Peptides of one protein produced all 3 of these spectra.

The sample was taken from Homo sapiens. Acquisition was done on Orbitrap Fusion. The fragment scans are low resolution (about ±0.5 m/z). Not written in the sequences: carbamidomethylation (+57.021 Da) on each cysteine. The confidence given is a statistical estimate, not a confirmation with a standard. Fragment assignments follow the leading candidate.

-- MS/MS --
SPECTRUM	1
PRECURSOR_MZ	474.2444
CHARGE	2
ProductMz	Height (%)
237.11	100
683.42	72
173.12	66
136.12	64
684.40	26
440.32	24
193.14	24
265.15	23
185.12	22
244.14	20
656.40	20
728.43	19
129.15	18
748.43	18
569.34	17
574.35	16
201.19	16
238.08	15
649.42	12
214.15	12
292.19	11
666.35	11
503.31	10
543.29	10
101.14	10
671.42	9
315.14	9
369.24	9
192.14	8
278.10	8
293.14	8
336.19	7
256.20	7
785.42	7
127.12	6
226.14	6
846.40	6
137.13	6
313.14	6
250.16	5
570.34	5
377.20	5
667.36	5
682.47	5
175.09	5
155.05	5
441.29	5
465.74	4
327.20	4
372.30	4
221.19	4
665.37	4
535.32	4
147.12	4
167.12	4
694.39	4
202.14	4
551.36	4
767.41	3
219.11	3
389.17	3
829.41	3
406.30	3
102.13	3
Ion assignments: 185.12 y1 +R[Label:13C(6)15N(4)], 256.20 y2 +A, 369.24 y3 +L, 440.32 y4 +A, 569.34 y5 +E, 683.42 y6 +N, 846.40 y7 +Y, 265.15 b2 +TY, 167.12 y1-H2O, 665.37 y6-H2O, 666.35 y6-NH3, 829.41 y7-NH3, 237.11 a2, 136.12 Y immonium, 441.29 y4+i, 570.34 y5+i, 667.36 y6-NH3+i, 684.40 y6+i
Rank 1: TYNEALAR[Label:13C(6)15N(4)], 99%

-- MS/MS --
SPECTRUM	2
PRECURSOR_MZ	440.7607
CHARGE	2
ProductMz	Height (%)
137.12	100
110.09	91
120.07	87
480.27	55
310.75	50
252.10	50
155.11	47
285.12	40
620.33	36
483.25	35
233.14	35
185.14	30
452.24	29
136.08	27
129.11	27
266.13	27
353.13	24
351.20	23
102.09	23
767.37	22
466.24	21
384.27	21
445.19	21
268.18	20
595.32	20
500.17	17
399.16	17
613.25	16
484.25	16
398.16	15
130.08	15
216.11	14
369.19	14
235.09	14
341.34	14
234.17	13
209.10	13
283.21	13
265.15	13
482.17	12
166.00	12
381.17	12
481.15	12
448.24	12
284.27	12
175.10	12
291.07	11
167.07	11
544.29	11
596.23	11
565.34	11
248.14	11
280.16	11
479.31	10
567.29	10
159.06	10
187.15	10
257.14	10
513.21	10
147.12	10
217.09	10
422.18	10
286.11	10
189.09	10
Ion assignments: 155.11 y1 +K[Label:13C(6)15N(2)], 268.18 y2 +L, 369.19 y3 +T, 483.25 y4 +N, 620.33 y5 +H, 310.75 y5^2, 767.37 y6 +F, 384.27 y6^2, 398.16 b3 +IFH, 613.25 b5 +NT, 137.12 y1-H2O, 351.20 y3-H2O, 466.24 y4-NH3, 233.14 a2, 110.09 H immonium, 120.07 F immonium
Rank 1: IFHNTLK[Label:13C(6)15N(2)], 99%

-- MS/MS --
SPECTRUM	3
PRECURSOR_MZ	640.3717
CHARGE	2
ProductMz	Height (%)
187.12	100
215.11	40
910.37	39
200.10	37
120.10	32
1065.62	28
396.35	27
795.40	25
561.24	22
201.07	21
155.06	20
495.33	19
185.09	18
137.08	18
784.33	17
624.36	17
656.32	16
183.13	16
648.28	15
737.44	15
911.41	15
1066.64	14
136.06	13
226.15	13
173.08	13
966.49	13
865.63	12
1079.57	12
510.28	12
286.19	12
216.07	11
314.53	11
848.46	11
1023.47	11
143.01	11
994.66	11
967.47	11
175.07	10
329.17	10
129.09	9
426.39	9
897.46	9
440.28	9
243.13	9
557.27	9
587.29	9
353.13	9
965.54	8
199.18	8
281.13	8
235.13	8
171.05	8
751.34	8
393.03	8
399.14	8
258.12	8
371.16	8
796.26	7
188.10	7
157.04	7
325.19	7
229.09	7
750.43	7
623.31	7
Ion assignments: 155.06 y1 +K[Label:13C(6)15N(2)], 226.15 y2 +A, 396.35 y4 +GI, 495.33 y5 +V, 624.36 y6 +E, 737.44 y7 +L, 865.63 y8 +Q, 994.66 y9 +E, 1065.62 y10 +A, 215.11 b2 +TL, 286.19 b3 +A, 656.32 b6 +EQL, 137.08 y1-H2O, 848.46 y8-NH3, 187.12 a2, 258.12 a3, 1066.64 y10+i
Rank 1: TLAEQLEVGIAK[Label:13C(6)15N(2)], 99%

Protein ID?
Protein unc-13 homolog D (UNC13D, Q70J99).

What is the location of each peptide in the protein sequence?
IFHNTLK (512-518), TYNEALAR (600-607), TLAEQLEVGIAK (762-773).

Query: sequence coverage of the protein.
Covered residues: 27/1090 (2%).